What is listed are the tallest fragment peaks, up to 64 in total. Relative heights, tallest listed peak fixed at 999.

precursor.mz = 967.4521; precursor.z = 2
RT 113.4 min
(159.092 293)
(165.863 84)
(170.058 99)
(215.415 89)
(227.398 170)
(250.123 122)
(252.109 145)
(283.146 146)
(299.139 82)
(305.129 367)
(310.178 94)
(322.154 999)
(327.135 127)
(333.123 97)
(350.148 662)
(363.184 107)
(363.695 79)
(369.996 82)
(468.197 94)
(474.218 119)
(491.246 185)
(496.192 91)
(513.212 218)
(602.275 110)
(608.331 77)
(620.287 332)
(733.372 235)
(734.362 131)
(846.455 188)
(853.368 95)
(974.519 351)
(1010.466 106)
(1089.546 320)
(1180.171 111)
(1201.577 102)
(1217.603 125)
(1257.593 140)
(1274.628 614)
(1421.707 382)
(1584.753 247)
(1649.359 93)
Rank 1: WYYFGQDGALLEQTDK (prob. 99%)
Mods: none | Error: +0.1 ppm | Share of listed intensity explained: 70% | Protein: Choline binding protein C (cbpC, A0A0H2ZLD8) | Location: 102-117 | Neutral mass: 1932.890 Da | Order not shown by the fragments: W1-Y2, G8-A9, T14-K16
Assignments: 159.092: immonium W | 299.139: int. YY-CO | 322.154: a2 | 327.135: int. YY | 350.148: b2 | 363.184: y3 | 474.218: y4-NH3 | 491.246: y4 | 513.212: b3 | 602.275: y5-H2O | 620.287: y5 | 733.372: y6 | 846.455: y7 | 974.519: y9 | 1089.546: y10 | 1217.603: y11 | 1257.593: y12-NH3 | 1274.628: y12 | 1421.707: y13 | 1584.753: y14

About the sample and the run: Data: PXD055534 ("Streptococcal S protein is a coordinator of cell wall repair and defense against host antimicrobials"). The sample material stems from Streptococcus pneumoniae D39. The study examines how the conserved streptococcal S protein (Ess) coordinates cell wall repair and modification in Streptococcus pneumoniae. Proteins interacting with the S protein were identified by GFP-Trap pull-down of a GFP-Ess fusion strain compared with a strain expressing GFP alone as a negative control, followed by LC-MS/MS. Sample details: strain: D39; material: cell lysate; medium: C+Y medium; time: exponential phase (OD600 0.2); extract: GFP-Trap pull-down. Enzyme used for proteolysis: trypsin. Run on Orbitrap Exploris 480.